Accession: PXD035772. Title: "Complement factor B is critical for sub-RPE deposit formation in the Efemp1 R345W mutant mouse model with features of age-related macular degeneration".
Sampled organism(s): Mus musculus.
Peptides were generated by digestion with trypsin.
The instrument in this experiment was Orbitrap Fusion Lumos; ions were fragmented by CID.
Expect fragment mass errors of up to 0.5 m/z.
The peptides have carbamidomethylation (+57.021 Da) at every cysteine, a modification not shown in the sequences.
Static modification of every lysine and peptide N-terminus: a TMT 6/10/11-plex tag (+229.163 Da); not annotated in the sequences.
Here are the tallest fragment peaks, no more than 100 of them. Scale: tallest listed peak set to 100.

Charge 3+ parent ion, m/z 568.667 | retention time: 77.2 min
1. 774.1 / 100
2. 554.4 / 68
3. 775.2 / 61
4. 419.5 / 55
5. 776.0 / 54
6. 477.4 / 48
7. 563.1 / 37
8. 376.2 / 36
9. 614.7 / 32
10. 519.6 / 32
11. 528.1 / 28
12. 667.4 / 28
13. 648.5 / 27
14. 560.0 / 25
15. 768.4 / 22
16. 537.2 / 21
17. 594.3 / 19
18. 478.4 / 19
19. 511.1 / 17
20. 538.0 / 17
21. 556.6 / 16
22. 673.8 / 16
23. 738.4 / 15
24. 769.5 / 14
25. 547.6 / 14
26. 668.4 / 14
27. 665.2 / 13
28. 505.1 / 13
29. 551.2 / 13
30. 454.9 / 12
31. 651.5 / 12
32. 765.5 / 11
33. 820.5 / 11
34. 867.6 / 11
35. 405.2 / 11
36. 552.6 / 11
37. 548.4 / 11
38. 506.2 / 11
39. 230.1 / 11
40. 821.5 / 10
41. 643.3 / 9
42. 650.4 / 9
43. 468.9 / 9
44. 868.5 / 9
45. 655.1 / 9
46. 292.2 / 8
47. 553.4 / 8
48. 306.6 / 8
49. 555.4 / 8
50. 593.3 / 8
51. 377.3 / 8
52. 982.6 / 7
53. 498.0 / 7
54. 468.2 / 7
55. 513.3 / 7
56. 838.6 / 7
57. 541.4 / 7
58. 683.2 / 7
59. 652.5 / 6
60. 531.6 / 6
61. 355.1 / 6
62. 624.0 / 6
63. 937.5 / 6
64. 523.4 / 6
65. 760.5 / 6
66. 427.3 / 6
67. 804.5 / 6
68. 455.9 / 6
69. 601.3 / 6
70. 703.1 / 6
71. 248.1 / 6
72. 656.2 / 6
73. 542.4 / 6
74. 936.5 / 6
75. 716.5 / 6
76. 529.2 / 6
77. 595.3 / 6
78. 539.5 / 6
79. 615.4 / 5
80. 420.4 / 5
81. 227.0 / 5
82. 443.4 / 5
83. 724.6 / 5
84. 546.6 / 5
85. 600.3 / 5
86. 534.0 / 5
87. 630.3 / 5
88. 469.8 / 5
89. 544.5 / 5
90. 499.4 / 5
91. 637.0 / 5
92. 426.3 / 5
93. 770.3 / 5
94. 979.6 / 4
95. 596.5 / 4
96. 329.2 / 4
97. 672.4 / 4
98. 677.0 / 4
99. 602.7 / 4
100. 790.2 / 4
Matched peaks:
b6++ 419.5
y2 477.4
precursor-H2O+++ 563.1
y1 376.2
b9++ 614.7
b8++ 519.6
y3 667.4
y4 768.4
b4-NH3 594.3
y2 isotope 478.4
y4 isotope 769.5
y7++ 547.6
y3 isotope 668.4
b10++ 665.2
y5 867.6
y3-NH3 650.4
b7++ 468.9
b4-H2O 593.3
y1 isotope 377.3
b7 936.5
b4-NH3 isotope 595.3
b2 443.4
Candidates:
  GRPAPEVTW(kyn)TK, probability 90%
Mods: oxidation to kynurenine on W9
Elemental formula: C71[13C]8H128N18[15N]2O21
Intensity explained: 33%
Bonds covered: 7 of 10
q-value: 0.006
Source protein: Titin (Ttn, A2ASS6)
Protein's organism: Mus musculus
Precursor neutral mass: 1702.979 Da
Order taken from the database: G1-R2, P3-A4, P5-E6